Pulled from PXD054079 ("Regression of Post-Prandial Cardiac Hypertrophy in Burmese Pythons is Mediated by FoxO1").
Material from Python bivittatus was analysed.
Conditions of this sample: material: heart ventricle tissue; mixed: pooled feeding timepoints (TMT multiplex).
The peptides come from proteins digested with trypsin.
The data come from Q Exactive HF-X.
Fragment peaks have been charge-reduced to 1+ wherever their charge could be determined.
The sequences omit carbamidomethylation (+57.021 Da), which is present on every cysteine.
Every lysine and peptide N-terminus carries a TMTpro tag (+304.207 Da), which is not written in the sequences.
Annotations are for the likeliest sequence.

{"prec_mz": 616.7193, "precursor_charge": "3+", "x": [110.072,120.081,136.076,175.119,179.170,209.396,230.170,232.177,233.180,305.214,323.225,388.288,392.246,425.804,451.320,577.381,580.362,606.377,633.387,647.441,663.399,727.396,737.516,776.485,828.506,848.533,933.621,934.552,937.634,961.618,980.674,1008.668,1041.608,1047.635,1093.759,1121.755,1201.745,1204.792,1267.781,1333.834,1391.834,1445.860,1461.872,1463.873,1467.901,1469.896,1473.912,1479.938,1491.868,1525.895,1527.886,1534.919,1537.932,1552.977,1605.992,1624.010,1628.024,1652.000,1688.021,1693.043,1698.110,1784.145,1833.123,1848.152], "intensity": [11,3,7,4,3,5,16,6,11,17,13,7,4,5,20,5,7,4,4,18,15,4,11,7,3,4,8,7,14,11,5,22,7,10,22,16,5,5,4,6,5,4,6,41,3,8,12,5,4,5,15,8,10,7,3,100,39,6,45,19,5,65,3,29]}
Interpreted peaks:
451.320 y1
580.362 y2
727.396 y3
737.516 b1
425.804 b2^2+
937.634 b3
1008.668 b4
1121.755 b5
663.399 y3-64
776.485 y4-64
934.552 y6-64
1047.635 y7-64
1204.792 b6-64
1333.834 b7-64
980.674 a4
1093.759 a5
1848.152 precursor
305.214 intact tag
Best match: KLSAIM[Oxidation]EK (90%)
PTMs: oxidation on M6 | Calculated mass: 1847.1372 Da | Explained intensity: 28% | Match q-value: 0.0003 | Measured neutral mass: 1847.136 Da